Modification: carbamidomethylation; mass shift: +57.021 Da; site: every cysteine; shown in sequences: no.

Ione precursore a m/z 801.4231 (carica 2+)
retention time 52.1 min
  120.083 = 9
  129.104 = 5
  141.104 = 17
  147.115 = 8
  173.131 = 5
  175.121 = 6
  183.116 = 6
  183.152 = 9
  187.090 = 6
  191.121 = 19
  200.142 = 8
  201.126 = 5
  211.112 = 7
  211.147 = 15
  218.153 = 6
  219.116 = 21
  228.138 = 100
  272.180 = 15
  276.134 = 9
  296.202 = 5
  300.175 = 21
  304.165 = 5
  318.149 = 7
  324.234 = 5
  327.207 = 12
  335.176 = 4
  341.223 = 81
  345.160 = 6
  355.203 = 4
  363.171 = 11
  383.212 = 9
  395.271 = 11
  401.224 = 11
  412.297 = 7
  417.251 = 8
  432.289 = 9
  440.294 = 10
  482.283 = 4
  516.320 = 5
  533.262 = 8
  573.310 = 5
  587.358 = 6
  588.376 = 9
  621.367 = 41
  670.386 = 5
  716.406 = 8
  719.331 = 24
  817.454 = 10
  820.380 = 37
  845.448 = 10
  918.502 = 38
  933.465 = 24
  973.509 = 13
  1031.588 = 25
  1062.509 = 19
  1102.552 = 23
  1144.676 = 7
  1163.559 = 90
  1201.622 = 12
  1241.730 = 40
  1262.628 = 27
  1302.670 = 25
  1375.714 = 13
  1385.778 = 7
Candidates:
1. LWTVEQEEAVIER, probability 0.99
Calculated mass: 1600.8097 Da
Share of listed intensity explained: 17%
Backbone bonds with an ion: 11 of 12
Source protein: Pyruvate dehydrogenase E1 component subunit alpha (pdhA, A0A1D2LH44)
Peaks accounted for: 175.12 = y1; 272.18 = a2; 300.18 = b2; 304.17 = y2; 383.21 = b3-H2O; 401.22 = b3; 417.25 = y3; 482.28 = b4-H2O; 516.32 = y4; 587.36 = y5; 716.41 = y6; 845.45 = y7; 973.51 = y8; 1102.55 = y9; 1201.62 = y10; 1302.67 = y11

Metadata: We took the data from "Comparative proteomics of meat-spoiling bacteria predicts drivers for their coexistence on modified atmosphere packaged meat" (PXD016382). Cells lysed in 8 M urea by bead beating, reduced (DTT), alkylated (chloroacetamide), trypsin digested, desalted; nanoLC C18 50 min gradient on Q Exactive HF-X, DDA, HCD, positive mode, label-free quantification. Sample conditions: material: bacterial cells; medium: meat simulation medium; time: exponential growth phase. Protein digestion was performed with trypsin. How were the spectra acquired? On Q Exactive HF-X, using HCD.